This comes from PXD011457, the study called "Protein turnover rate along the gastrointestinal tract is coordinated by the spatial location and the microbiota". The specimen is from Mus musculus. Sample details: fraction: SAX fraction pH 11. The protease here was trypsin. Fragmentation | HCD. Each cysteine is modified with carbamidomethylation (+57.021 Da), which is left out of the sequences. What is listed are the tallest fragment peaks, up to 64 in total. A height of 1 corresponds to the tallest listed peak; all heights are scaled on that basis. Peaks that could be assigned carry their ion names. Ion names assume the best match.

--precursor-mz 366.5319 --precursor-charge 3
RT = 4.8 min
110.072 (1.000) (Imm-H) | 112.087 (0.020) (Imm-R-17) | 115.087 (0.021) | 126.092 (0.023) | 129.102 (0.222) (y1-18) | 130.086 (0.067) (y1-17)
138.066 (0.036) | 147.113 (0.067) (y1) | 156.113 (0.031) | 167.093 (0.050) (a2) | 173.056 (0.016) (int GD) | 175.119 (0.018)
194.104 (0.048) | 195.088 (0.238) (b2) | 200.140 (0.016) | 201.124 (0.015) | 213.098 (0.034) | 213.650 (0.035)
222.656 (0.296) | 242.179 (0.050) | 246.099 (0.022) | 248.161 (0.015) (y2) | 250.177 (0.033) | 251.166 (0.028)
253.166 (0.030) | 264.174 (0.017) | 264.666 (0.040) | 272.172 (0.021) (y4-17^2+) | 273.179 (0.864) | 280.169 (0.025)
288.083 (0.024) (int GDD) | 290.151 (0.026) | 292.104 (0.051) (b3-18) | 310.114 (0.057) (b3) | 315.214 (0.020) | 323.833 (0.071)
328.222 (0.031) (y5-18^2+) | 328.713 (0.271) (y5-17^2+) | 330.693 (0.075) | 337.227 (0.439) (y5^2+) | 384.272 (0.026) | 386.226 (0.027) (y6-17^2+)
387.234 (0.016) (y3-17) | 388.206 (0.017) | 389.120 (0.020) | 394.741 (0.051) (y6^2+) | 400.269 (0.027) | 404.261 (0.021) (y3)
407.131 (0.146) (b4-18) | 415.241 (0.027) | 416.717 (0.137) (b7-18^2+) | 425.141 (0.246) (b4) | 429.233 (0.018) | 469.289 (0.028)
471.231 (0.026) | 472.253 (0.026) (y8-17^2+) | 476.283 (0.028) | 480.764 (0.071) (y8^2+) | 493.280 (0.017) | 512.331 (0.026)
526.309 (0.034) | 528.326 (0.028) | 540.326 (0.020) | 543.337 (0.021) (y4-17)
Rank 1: HGDDLRRTK
Confidence: firm
Modified residues: none
Elemental formula: C44H76N18O15
Theoretical neutral mass: 1096.5738 Da
Precursor error: +0.1 ppm
Explained intensity: 60%
Cleavages seen: 7 of 8
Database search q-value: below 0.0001
Protein match: Keratin, type II cytoskeletal 8 (Krt8, P11679)
Neutral mass: 1096.574 Da
Order not shown by the fragments: L5-R6